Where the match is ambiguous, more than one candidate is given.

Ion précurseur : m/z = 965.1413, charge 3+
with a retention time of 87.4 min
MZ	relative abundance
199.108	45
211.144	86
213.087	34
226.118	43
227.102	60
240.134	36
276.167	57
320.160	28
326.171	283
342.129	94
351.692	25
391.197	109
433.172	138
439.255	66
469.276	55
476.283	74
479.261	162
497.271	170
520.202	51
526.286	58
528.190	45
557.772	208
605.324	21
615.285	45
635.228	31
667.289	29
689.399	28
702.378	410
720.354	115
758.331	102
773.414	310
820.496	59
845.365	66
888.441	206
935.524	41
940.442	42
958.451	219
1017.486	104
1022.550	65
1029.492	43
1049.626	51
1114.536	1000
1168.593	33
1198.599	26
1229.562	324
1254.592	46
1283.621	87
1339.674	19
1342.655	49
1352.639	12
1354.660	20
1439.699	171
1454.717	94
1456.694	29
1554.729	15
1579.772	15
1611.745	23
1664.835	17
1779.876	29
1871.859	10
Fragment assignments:
PE-CO internal	199.11
PI internal	211.14
DP internal	213.09
GPA internal	226.12
PE internal	227.10
b3-H2O	240.13
y2	276.17
DPI internal	326.17
DPE internal	342.13
y6++	351.69
PYGD internal	433.17
PIID internal	439.26
a6	469.28
y4	476.28
b6-H2O	479.26
b6	497.27
PIIDS internal	526.29
y10++	557.77
y5	605.32
y11++	615.29
PIDPED internal	667.29
b8-H2O	689.40
y6	702.38
y13++	720.35
y7	773.41
b9	820.50
y8	888.44
b10	935.52
y9	1017.49
b11	1022.55
y10	1114.54
y11	1229.56
y12	1342.66
y13	1439.70
b15	1454.72
y14	1554.73
y15	1611.75
b18	1779.88
y17	1871.86
Best match: SLGPAAPIIDSPYGDPIDPEDAPESITR [confident, 99%]
Formula: C127H197N31O46; Monoisotopic mass: 2892.4029 Da; Precursor mass error: -0.3 ppm; Share of listed intensity explained: 82%; Cleavages seen: 17 of 27; Species: Mus musculus; Precursor neutral mass: 2892.402 Da; Order not shown by the fragments: S1-A6, P7-I9, P12-Y13, S25-I26, T27-R28

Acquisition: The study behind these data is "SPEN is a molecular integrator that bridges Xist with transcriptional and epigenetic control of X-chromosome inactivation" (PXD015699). The sample is from Mus musculus. Sample conditions: material: nuclear extract; extract: GFP-trap immunoprecipitate. The proteins had been digested by trypsin. Acquisition: HCD on Q Exactive HF-X.